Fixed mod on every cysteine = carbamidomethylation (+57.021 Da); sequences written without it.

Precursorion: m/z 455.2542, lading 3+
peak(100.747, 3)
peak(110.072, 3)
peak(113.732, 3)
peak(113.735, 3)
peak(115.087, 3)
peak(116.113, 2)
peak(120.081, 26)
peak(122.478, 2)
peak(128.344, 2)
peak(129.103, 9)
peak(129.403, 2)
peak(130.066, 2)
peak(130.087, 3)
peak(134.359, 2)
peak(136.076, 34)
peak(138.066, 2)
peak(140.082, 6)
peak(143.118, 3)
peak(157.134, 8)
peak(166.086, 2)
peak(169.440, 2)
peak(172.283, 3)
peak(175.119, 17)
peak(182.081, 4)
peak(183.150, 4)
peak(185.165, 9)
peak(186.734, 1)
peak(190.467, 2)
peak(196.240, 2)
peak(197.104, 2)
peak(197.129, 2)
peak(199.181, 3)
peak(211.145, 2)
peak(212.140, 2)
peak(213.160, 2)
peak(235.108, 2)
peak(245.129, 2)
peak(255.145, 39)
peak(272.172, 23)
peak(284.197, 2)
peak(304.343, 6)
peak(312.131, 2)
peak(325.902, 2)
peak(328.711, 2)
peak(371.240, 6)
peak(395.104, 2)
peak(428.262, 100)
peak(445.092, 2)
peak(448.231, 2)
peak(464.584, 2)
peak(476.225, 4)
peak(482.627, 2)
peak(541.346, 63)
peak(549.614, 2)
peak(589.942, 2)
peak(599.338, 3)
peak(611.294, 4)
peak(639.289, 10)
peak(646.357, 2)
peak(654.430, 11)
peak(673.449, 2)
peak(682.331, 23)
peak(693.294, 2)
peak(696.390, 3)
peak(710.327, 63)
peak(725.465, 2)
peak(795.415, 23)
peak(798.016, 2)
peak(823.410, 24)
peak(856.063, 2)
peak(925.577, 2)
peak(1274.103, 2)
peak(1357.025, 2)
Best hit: GRDFYAILGVPR (very high)
Elemental formula: C63H98N18O16 | Theoretical neutral mass: 1362.7408 Da | Precursor error: -0.0 ppm | Bond coverage: 8 of 11 | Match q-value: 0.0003 | Precursor neutral mass: 1362.741 Da | Specificity: one end was not made by the enzyme
Fragment assignments: 120.081 [immonium F], 136.076 [immonium Y], 175.119 [y1], 197.104 [b2-17], 197.129 [internal VP], 235.108 [internal YA], 255.145 [y2-17], 272.172 [y2], 284.197 [internal ILG], 312.131 [b3-17], 371.240 [y3], 428.262 [y4], 448.231 [a4], 476.225 [b4], 541.346 [y5], 611.294 [a5], 639.289 [b5], 654.430 [y6], 682.331 [a6], 693.294 [b6-17], 710.327 [b6], 725.465 [y7], 795.415 [a7], 823.410 [b7]

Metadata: For digestion, trypsin was used. Mass spectrometer used: Q Exactive.